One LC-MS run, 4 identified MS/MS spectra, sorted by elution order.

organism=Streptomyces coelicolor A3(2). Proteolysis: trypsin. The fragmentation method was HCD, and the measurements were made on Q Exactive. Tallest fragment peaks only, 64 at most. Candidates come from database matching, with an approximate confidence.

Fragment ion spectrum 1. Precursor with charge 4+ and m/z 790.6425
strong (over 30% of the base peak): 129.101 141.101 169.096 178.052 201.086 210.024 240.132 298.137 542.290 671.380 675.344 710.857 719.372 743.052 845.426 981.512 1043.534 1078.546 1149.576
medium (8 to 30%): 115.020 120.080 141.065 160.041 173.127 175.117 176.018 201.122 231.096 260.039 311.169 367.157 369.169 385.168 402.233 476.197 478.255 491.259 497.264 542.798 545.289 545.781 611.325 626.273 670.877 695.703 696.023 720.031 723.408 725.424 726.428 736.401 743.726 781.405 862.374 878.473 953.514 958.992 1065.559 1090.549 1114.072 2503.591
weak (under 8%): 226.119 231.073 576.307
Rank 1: GRKPQQQSAPAAEAPKAEAPAAAAPAESTGTEA (strong)
Mods: none; Molecular formula: C132H215N41O49
Identified fragments: 201.09 y2-H2O | 240.13 internal APA | 298.14 internal EAP | 311.17 internal APAA | 385.17 internal PAES | 491.26 b9^2 | 497.26 internal PKAEA | 675.34 b13^2 | 710.86 b14^2 | 719.37 b22^3 | 743.05 b23^3 | 862.37 y9 | 953.51 a9 | 958.99 b19^2 | 981.51 b9 | 1078.55 b22^2 | 1114.07 b23^2

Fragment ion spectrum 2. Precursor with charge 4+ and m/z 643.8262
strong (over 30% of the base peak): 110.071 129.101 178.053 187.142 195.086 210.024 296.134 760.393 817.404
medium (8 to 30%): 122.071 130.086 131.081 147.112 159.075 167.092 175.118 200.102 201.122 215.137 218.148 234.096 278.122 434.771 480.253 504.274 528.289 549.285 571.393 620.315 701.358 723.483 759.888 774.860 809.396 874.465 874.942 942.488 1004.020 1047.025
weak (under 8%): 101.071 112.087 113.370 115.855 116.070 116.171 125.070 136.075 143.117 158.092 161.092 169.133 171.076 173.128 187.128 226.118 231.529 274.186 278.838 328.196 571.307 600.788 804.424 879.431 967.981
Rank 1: GHTLASASTLDTSIRGGEADKSAQAK (strong)
Mods: none; Molecular formula: C105H178N34O41
Identified fragments: 101.07 Imm-Q | 110.07 Imm-H | 112.09 Imm-R-NH3 | 129.10 y1-H2O | 130.09 y1-NH3 | 147.11 y1 | 167.09 a2 | 195.09 b2 | 201.12 y2-NH3 | 218.15 y2 | 278.12 b3-H2O | 296.13 b3 | 328.20 y3-H2O | 480.25 b5 | 504.27 y5 | 620.32 b7-H2O | 759.89 y15^2 | 760.39 y15^2 13C | 809.40 b25^3 | 817.40 y16^2 | 967.98 y19^2 | 1047.03 y21^2

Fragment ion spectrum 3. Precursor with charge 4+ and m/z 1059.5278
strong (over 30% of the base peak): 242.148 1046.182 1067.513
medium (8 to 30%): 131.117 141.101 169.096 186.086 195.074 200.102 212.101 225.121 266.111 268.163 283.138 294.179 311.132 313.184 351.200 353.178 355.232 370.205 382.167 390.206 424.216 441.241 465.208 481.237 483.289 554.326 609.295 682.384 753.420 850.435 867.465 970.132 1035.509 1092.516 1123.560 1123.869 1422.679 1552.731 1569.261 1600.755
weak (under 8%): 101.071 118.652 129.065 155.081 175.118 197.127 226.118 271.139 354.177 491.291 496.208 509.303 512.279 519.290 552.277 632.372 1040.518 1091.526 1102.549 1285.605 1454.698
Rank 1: LQIQAGAANPAPPVGPALGQHGVNIM[Oxidation]EFC[Carbamidomethyl]K[Acetyl]AYNAATESQR (strong)
Mods: oxidation on M26, carbamidomethylation on C29 and acetylation on K30; Molecular formula: C183H288N54O58S2
Identified fragments: 101.07 Imm-Q | 175.12 y1 | 200.10 internal AGA | 225.12 b2-NH3 | 226.12 internal GPA | 242.15 b2 | 271.14 internal GVN | 283.14 internal ANP | 294.18 internal PPV | 313.18 internal IQA | 351.20 internal PPVG | 354.18 internal AANP | 355.23 b3 | 370.21 internal QIQ | 390.21 y3 | 441.24 internal QIQA | 483.29 b4 | 519.29 internal PAPPVG | 554.33 b5 | 682.38 b7 | 753.42 b8 | 850.44 b9-NH3 | 867.47 b9 | 1067.51 y29^3 | 1600.76 y29^2

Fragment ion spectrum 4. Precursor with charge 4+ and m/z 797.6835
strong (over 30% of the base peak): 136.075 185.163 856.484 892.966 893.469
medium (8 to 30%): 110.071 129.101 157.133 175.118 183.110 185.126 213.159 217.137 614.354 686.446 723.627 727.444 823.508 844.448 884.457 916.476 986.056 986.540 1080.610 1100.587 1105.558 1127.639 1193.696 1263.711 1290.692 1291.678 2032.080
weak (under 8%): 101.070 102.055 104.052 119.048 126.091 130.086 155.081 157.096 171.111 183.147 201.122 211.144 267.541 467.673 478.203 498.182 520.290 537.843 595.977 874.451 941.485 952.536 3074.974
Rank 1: VRLTSGIEVTAYIPGEGHNLQEHSIVLVR (strong)
Mods: none; Molecular formula: C141H231N41O43
Identified fragments: 101.07 Imm-Q | 102.06 Imm-E | 110.07 Imm-H | 136.08 Imm-Y | 155.08 internal PG | 171.11 internal GI | 175.12 y1 | 183.11 internal VT-H2O | 183.15 internal IP-CO | 185.16 internal IV-CO | 201.12 internal VT | 211.14 internal IP | 213.16 internal IV | 478.20 internal PGEGH | 520.29 b10-NH3^2 | 614.35 b6 | 686.45 y6 | 727.44 b7 | 823.51 y7 | 844.45 y15^2 | 856.48 b8 | 884.46 y16-NH3^2 | 892.97 y16^2 | 893.47 y16^2 13C | 952.54 y8 | 1080.61 y9 | 1127.64 b11 | 1193.70 y10 | 1290.69 b12